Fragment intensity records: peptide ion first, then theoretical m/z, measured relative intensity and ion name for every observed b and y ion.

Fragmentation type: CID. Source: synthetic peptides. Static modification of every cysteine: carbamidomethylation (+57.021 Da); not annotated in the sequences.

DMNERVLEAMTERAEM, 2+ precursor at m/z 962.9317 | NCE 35
506.239/50 (y4)
595.271/20 (b10 2+)
635.282/20 (y5)
646.261/30 (b5)
710.316/20 (b12 2+)
718.355/150 (y12 2+)
736.329/30 (y6)
745.330/20 (b6)
782.877/20 (y13 2+)
788.366/80 (b13 2+)
823.885/30 (b14 2+)
839.898/110 (y14 2+)
858.414/40 (b7)
867.370/40 (y7)
888.406/230 (b15 2+)
905.418/999 (y15 2+)
938.407/170 (y8)
987.456/110 (b8)
1058.494/30 (b9)
1067.450/50 (y9)
1180.534/70 (y10)
1189.534/40 (b10)
1279.602/50 (y11)
1290.582/10 (b11)
1419.624/60 (b12)

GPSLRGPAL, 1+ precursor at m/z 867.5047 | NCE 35
300.192/12 (y3)
355.198/59 (b4)
357.213/47 (y4)
511.299/999 (b5)
513.314/106 (y5)
568.320/259 (b6)
626.398/153 (y6)
665.373/35 (b7)
713.430/188 (y7)
736.410/353 (b8)
810.483/59 (y8)

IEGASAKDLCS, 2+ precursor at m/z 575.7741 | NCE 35
243.134/310 (b2)
266.081/150 (y2)
300.155/180 (b3)
311.647/10 (y5 2+)
371.193/150 (b4)
379.165/20 (y3)
443.237/60 (b9 2+)
454.711/20 (y9 2+)
458.225/220 (b5)
494.192/30 (y4)
519.232/40 (y10 2+)
523.253/440 (b10 2+)
529.262/120 (b6)
622.286/180 (y5)
657.357/50 (b7)
693.324/230 (y6)
772.384/70 (b8)
780.356/509 (y7)
851.393/60 (y8)
885.468/430 (b9)
908.414/999 (y9)
1037.457/60 (y10)
1045.498/40 (b10)

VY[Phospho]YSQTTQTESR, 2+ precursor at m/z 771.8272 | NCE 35
262.151/150 (y2)
343.105/150 (b2)
391.194/50 (y3)
411.701/10 (y7 2+)
475.731/50 (y8 2+)
492.241/440 (y4)
506.169/559 (b3)
519.247/20 (y9 2+)
593.201/170 (b4)
620.300/450 (y5)
721.259/999 (b5)
722.293/509 (y11 2+)
822.395/969 (y7)
923.355/40 (b7)
950.454/260 (y8)
1037.486/699 (y9)
1051.413/190 (b8)
1152.461/70 (b9)
1200.549/180 (y10)
1281.504/230 (b10)
1368.536/40 (b11)

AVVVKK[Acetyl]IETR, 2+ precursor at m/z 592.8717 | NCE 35
171.113/40 (b2)
175.119/70 (y1)
270.181/360 (b3)
276.167/509 (y2)
344.703/10 (y5 2+)
369.250/130 (b4)
405.209/140 (y3)
408.751/230 (y6 2+)
455.292/30 (b8 2+)
458.285/609 (y7 2+)
497.345/60 (b5)
505.816/20 (b9 2+)
507.819/949 (y8 2+)
518.293/350 (y4)
557.353/130 (y9 2+)
667.450/160 (b6)
688.399/999 (y5)
780.534/100 (b7)
816.494/829 (y6)
909.577/500 (b8)
915.562/480 (y7)
1010.624/80 (b9)
1014.631/200 (y8)

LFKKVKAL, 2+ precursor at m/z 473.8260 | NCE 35
203.139/110 (y2)
261.160/160 (b2)
331.234/110 (y3)
343.750/300 (y6 2+)
372.760/370 (b6 2+)
389.255/30 (b3)
408.279/500 (b7 2+)
417.284/999 (y7 2+)
430.302/170 (y4)
517.350/60 (b4)
558.397/470 (y5)
616.418/150 (b5)
686.492/809 (y6)
744.513/120 (b6)
815.550/60 (b7)
833.561/90 (y7)

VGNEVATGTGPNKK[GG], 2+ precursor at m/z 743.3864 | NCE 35
261.156/200 (y1)
271.140/60 (b3)
389.251/110 (y2)
400.183/160 (b4)
408.222/10 (y7 2+)
499.251/170 (b5)
503.294/30 (y3)
570.288/130 (b6)
600.346/290 (y4)
608.320/250 (y11 2+)
613.312/10 (b13 2+)
657.368/689 (y5)
665.341/120 (y12 2+)
671.336/60 (b7)
693.852/110 (y13 2+)
728.357/70 (b8)
758.416/220 (y6)
815.437/609 (y7)
829.405/100 (b9)
886.427/50 (b10)
916.485/659 (y8)
983.479/10 (b11)
987.522/999 (y9)
1086.590/280 (y10)
1097.522/50 (b12)
1215.633/50 (y11)
1225.617/210 (b13)

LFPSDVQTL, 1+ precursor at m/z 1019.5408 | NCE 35
361.208/20 (y3)
560.271/20 (b5)
659.340/170 (b6)
759.388/999 (y7)
787.398/170 (b7)
888.446/150 (b8)
906.457/30 (y8)

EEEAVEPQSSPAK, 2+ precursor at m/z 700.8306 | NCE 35
259.092/20 (b2)
315.203/50 (y3)
357.693/10 (y7 2+)
388.135/30 (b3)
402.235/40 (y4)
459.172/40 (b4)
489.267/40 (y5)
558.241/190 (b5)
571.788/40 (y11 2+)
687.283/150 (b6)
714.378/739 (y7)
843.421/999 (y8)
912.395/10 (b8)
942.489/210 (y9)
999.427/20 (b9)
1013.526/90 (y10)
1086.459/40 (b10)
1142.569/50 (y11)
1254.548/10 (b12)

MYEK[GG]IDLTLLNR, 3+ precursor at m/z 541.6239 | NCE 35
175.119/20 (y1)
201.627/40 (y3 2+)
258.169/40 (y4 2+)
289.162/150 (y2)
295.111/130 (b2)
308.692/70 (y5 2+)
365.235/80 (y6 2+)
390.191/30 (b5 2+)
402.246/999 (y3)
422.748/20 (y7 2+)
424.154/80 (b3)
447.705/160 (b6 2+)
479.290/30 (y8 2+)
504.247/240 (b7 2+)
515.330/539 (y4)
554.771/180 (b8 2+)
600.359/60 (y9 2+)
611.313/350 (b9 2+)
616.378/400 (y5)
664.880/440 (y10 2+)
666.292/30 (b4)
667.855/100 (b10 2+)
724.876/10 (b11 2+)
729.462/90 (y6)
746.412/360 (y11 2+)
779.376/90 (b5)
844.489/60 (y7)
894.403/110 (b6)
1007.487/60 (b7)
1108.534/60 (b8)
1221.618/10 (b9)

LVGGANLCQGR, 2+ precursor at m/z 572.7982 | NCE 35
213.160/130 (b2)
232.140/70 (y2)
270.181/30 (b3)
327.203/20 (b4)
360.199/120 (y3)
374.182/20 (y6 2+)
398.240/60 (b5)
409.701/20 (y7 2+)
466.722/619 (y9 2+)
512.283/40 (b6)
516.256/160 (y10 2+)
520.230/440 (y4)
625.367/80 (b7)
633.314/170 (y5)
747.357/260 (y6)
785.397/30 (b8)
818.394/70 (y7)
875.415/100 (y8)
913.456/30 (b9)
932.437/999 (y9)

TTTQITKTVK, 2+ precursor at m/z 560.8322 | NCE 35
203.103/91 (b2)
246.181/40 (y2)
347.229/151 (y3)
387.721/20 (b7 2+)
409.261/61 (y7 2+)
432.209/111 (b4)
438.245/61 (b8 2+)
459.785/999 (y8 2+)
475.324/101 (y4)
487.779/61 (b9 2+)
510.308/303 (y9 2+)
545.293/121 (b5)
576.372/373 (y5)
646.341/40 (b6)
689.456/424 (y6)
774.436/30 (b7)
817.514/252 (y7)
875.483/101 (b8)
918.562/282 (y8)
974.552/212 (b9)

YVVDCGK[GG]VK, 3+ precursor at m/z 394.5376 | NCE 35
147.113/40 (y1)
246.181/70 (y2)
263.139/250 (b2)
353.189/110 (y5 2+)
362.207/30 (b3)
410.703/60 (y6 2+)
460.237/999 (y7 2+)
468.716/30 (b7 2+)
477.234/30 (b4)
488.319/40 (y3)
509.771/80 (y8 2+)
518.250/10 (b8 2+)
545.341/70 (y4)
705.371/40 (y5)
820.398/20 (y6)